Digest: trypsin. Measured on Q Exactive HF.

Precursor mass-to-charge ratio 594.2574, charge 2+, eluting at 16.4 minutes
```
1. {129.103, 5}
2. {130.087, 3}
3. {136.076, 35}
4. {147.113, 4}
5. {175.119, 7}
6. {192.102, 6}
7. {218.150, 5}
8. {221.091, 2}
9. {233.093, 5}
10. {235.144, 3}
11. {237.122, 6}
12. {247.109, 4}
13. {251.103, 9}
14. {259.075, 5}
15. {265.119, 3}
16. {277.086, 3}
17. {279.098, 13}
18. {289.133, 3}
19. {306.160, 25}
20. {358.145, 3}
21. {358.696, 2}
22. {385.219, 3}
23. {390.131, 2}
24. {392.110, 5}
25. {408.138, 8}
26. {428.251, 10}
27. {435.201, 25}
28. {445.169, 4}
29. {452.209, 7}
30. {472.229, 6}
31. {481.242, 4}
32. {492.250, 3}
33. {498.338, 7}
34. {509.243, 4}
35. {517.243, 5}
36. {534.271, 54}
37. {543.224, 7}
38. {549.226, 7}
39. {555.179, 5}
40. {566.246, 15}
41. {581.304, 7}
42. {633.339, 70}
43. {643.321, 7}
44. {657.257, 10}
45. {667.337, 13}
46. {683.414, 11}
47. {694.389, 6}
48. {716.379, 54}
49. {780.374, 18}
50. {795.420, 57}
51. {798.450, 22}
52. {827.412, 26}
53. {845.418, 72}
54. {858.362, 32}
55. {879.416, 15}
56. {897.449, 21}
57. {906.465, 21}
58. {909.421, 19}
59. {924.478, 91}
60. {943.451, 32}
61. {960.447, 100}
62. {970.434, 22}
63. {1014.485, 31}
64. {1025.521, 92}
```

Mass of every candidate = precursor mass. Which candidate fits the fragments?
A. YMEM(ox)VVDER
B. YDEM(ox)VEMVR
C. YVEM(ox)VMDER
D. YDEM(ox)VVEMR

D

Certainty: confident, 99%
Ions assigned: [(136.076, "imm(Y)"), (175.119, "y1+"), (251.103, "a2+"), (279.098, "b2+"), (289.133, "y2-NH3+"), (306.160, "y2+"), (390.131, "b3-H2O+"), (392.110, "internal-DEM(ox)"), (408.138, "b3+"), (435.201, "y3+"), (517.243, "y4-NH3+"), (534.271, "y4+"), (555.179, "b4+"), (633.339, "y5+"), (716.379, "y6-CH4SO+"), (780.374, "y6+"), (845.418, "y7-CH4SO+"), (909.421, "y7+"), (960.447, "y8-CH4SO+")]